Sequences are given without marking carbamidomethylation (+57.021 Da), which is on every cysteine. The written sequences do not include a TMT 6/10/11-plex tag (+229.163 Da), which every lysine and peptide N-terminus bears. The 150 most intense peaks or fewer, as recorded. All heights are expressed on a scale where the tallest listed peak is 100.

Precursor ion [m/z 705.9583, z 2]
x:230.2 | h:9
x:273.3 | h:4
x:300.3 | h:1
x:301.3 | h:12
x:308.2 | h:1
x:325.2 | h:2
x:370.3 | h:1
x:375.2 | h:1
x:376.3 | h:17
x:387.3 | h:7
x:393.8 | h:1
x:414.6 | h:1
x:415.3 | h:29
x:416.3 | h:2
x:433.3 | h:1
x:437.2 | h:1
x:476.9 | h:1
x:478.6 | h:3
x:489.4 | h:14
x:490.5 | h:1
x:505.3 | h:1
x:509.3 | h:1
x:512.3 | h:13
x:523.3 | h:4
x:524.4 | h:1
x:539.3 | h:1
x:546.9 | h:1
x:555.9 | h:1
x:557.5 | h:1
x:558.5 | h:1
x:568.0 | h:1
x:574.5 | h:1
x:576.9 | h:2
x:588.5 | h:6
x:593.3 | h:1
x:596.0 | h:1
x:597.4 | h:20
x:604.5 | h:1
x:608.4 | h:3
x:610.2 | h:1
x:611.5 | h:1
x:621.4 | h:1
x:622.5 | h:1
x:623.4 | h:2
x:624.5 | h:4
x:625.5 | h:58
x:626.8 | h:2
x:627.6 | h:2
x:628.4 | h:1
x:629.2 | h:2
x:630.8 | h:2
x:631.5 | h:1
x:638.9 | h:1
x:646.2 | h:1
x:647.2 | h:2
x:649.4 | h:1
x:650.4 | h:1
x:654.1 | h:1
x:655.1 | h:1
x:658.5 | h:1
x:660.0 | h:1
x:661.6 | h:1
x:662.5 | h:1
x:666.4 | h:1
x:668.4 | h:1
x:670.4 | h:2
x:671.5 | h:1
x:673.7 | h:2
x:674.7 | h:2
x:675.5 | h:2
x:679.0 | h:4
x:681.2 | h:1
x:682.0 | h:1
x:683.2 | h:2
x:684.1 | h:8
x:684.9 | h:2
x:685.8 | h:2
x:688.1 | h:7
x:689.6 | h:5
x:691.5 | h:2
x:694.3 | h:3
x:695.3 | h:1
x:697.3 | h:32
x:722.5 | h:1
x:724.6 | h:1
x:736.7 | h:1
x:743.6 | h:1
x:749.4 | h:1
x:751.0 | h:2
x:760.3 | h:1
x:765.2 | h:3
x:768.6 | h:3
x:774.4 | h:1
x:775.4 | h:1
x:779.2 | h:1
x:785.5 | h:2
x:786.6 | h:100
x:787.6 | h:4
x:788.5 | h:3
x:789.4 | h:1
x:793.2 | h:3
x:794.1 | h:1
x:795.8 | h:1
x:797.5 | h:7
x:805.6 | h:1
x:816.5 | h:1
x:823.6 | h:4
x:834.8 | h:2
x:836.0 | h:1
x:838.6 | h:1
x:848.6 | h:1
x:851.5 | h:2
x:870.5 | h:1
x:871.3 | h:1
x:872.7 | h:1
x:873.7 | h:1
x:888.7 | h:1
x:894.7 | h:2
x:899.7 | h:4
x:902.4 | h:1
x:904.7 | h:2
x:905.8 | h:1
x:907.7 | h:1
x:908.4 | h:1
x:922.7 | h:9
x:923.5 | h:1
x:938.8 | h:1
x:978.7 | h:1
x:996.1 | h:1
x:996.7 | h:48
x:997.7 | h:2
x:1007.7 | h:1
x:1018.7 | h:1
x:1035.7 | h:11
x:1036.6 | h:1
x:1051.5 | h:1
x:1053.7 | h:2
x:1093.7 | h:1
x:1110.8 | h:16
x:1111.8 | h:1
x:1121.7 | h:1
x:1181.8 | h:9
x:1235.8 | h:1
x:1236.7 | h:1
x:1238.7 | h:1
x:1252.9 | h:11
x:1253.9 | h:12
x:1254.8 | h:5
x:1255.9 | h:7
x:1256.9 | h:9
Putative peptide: ANPIPTVLK - near certain
Modifications: only the fixed ones | Elemental formula: C60[13C]8H117N13[15N]2O16 | Calculated mass: 1409.9012 Da | Error: +0.6 ppm | Share of listed intensity explained: 65% | Backbone bonds with an ion: 8 of 8 | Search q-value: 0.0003 | From protein: G patch domain and ankyrin repeat-containing protein 1 (GPANK1, O95872) | Position in protein: 282-290 | Protein's organism: Homo sapiens | Measured neutral mass: 1409.902 Da | Order not shown by the fragments: none
Labelled peaks: a1 = 273.3 | b1 = 301.3 | y1 = 376.3 | a2 = 387.3 | b2 = 415.3 | b2 isotope = 416.3 | y2 = 489.4 | y2 isotope = 490.5 | b3 = 512.3 | y3 = 588.5 | a4 = 597.4 | b4-NH3 = 608.4 | b4 = 625.5 | y4 = 689.6 | p-H2O++ = 697.3 | y5-H2O = 768.6 | y5 = 786.6 | y5 isotope = 787.6 | b6 = 823.6 | y6 = 899.7 | b7-H2O = 904.7 | b7-H2O isotope = 905.8 | b7 = 922.7 | b7 isotope = 923.5 | y7 = 996.7 | y7 isotope = 997.7 | b8 = 1035.7 | b8 isotope = 1036.6 | y8 = 1110.8 | y8 isotope = 1111.8

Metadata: In terms of species, the sample is from Homo sapiens. Sample conditions: run type: fraction series; strain: Jurkat; material: cells; health: T-cell acute lymphoblastic leukemia cell line; time: 4 hours; tmt channels: vehicle (DMSO) x3, ALV1 1 µM, ALV2 1 µM; fraction: 13. Enzyme used for proteolysis: trypsin. Instrument: Orbitrap Fusion Lumos, CID. The fragment scans are low resolution (about ±0.5 m/z).